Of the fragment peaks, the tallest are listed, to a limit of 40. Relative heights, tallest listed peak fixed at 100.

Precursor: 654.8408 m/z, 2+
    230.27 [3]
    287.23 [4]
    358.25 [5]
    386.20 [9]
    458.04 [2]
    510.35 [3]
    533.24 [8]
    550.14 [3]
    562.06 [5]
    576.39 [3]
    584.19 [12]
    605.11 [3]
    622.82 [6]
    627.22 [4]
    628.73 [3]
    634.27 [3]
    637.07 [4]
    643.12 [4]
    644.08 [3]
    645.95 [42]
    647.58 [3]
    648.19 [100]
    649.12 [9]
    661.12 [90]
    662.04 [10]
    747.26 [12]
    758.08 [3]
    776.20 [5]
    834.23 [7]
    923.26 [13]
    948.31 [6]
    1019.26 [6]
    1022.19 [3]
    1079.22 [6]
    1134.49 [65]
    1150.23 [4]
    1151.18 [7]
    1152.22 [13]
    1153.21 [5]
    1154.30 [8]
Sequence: (tmt)-GVFDVSNADR
Confidence: confident
Modified residues: a TMT 6/10/11-plex tag on the N-terminus; Elemental formula: C53[13C]4H90N15[15N]O19; Theoretical neutral mass: 1307.6673 Da; Precursor error: -0.2 ppm; Bond coverage: 9 of 9; Cleavage: one end was not made by the enzyme
Interpreted peaks: b4 at 648.19; y6 at 661.12; b9 at 1134.49; p-H2O²⁺ at 645.95; y8 at 923.26; b5 at 747.26; y6 iso1 at 662.04; b4 iso1 at 649.12; b2 at 386.20; b3 at 533.24; b6 at 834.23; b8 at 1019.26; b7 at 948.31; y5 at 562.06; y7 at 776.20; a2 at 358.25; b1 at 287.23; y6-H2O at 643.12; y9 at 1022.19; y7-H2O at 758.08; y4-NH3 at 458.04

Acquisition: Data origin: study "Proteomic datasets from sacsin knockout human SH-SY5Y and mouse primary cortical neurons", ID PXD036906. The sample originates from Mus musculus. Protease: trypsin. Fragmentation = CID. Low-resolution MS/MS; allow 0.5 m/z on fragment masses.